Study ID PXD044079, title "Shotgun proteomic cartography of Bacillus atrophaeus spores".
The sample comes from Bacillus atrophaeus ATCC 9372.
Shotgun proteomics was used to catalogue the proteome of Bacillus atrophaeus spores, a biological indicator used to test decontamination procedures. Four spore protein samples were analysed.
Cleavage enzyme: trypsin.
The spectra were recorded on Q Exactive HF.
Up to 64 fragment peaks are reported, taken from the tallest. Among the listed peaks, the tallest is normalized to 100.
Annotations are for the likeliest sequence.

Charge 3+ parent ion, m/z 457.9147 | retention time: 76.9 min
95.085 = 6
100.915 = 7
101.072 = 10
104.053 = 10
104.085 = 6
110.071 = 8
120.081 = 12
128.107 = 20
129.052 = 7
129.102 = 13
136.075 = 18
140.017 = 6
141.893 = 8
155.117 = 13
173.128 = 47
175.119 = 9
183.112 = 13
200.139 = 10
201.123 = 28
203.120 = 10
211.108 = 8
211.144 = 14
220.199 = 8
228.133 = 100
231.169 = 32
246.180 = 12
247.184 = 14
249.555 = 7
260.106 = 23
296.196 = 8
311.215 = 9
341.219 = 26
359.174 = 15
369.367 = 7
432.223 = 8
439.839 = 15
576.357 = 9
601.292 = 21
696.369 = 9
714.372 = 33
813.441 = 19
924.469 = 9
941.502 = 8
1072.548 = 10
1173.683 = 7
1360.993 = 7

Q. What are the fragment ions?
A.
101.072  Q immonium
104.053  M immonium
110.071  H immonium
129.102  y1-H2O
173.128  a2
183.112  b2-H2O
201.123  b2
341.219  internal QVL
359.174  internal VMQ
601.292  y5
696.369  y6-H2O
714.372  y6
813.441  y7
924.469  y8-NH3
941.502  y8
1072.548  y9

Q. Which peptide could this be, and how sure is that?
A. VTVMQVLTEHSK
Probability correct: 99%

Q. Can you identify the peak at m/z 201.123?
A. The identity of the m/z 201.123 peak is b2: the first 2 residues (VT), charge 1+.

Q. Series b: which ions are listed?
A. b2.